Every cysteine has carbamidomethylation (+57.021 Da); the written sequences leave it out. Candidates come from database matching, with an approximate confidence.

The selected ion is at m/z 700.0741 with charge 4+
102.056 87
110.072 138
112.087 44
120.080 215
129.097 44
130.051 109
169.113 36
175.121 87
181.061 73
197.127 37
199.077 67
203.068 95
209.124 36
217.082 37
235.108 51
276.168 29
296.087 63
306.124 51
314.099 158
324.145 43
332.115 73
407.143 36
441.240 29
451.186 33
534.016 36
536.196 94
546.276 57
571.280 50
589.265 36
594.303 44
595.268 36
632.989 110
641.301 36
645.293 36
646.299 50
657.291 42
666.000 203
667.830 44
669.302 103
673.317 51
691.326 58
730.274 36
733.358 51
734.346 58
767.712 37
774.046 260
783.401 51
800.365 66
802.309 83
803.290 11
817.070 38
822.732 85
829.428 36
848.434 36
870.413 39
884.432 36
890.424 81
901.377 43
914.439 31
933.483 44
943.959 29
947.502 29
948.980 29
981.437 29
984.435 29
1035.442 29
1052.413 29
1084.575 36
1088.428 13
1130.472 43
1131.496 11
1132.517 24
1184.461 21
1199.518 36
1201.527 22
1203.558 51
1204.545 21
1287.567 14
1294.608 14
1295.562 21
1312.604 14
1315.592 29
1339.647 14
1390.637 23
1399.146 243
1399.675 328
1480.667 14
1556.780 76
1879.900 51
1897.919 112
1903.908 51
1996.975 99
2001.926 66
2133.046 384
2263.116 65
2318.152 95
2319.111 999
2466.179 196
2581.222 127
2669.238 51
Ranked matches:
#1 (+42.01)-SSDFGEHVGEHAGRTYQFRSGGAFR	0.90
Modified residues: acetylation on the N-terminus
Monoisotopic mass: 2796.2753 Da
Precursor neutral mass: 2796.267 Da
Ions assigned: a1 (102.06); imm(H) (110.07); imm(R-NH3) (112.09); imm(F) (120.08); b1 (130.05); y1 (175.12); internal-SD (203.07); b2 (217.08); b3-H2O (314.10); b3 (332.12); b8 2+ (451.19); b5 (536.20); y6 (594.30); y17 3+ (632.99); y18 3+ (666.00); b7 (802.31); y22 3+ (822.73); b8 (901.38); y17 2+ (948.98); prec 2+ (1399.15); y14-NH3 (1556.78); y17-NH3 (1879.90); y19 (2133.05); y21 (2319.11); y22 (2466.18); y23 (2581.22)

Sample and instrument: Source species: Cucumis melo var. momordica. The digest was prepared with trypsin. Analysis was carried out on TripleTOF 5600.